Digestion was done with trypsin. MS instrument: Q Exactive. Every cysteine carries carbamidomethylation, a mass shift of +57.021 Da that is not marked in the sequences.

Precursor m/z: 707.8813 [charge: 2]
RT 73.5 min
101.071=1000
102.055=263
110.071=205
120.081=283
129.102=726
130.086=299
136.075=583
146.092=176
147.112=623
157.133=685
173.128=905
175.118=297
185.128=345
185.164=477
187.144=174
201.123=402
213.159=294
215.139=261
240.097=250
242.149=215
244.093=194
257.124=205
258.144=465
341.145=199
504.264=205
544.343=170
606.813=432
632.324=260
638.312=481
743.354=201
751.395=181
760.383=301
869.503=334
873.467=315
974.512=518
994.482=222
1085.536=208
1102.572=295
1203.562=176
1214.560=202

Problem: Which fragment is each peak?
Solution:
147.112 → y1 +K
504.264 → y4 +DLE
632.324 → y5 +Q
760.383 → y6 +Q
873.467 → y7 +L
974.512 → y8 +T
1102.572 → y9 +Q
185.128 → b2 +AL
129.102 → y1-18
130.086 → y1-17
258.144 → y2-18
743.354 → y6-17
1085.536 → y9-17
606.813 → y10-18^2
157.133 → a2
101.071 → imm. Q
102.055 → imm. E

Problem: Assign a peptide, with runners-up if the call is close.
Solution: ALQQTLQQDLEK - 99%

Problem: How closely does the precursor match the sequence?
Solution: theoretical_mz=707.8805; error=+1.2 ppm.